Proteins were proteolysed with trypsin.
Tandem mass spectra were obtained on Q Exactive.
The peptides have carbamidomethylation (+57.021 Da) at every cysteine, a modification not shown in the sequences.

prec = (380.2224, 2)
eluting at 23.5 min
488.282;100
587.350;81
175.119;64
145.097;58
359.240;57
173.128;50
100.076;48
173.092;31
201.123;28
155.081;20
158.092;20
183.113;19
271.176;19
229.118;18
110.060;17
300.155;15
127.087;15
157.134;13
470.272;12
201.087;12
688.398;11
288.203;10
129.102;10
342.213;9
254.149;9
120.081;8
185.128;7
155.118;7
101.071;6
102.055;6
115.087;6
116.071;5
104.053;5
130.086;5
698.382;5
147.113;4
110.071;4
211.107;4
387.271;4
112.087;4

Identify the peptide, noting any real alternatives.
ATVEAIR
Probability: 99%

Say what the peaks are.
175.119: y1+ | 288.203: y2+ | 359.240: y3+ | 488.282: y4+ | 587.350: y5+ | 688.398: y6+ | 173.092: b2+ | 158.092: y1-NH3+ | 271.176: y2-NH3+ | 342.213: y3-NH3+ | 470.272: y4-H2O+ | 155.081: b2-H2O+ | 254.149: b3-H2O+ | 145.097: a2+ | 157.134: AI-CO internal | 173.128: TV-CO internal | 183.113: TV-H2O internal | 185.128: AI internal | 201.087: EA internal | 201.123: TV internal | 211.107: VE-H2O internal | 229.118: VE internal | 300.155: VEA internal | 102.055: immonium E | 112.087: immonium R-NH3

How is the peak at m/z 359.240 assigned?
m/z 359.240 represents y3+, namely the last 3 residues (AIR), charge 1+.

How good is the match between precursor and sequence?
Compared with the calculated m/z (380.2216), the error amounts to +2.1 ppm.

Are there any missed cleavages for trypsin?
No missed cleavages.

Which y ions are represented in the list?
y1, y2, y3, y4, y5 and y6.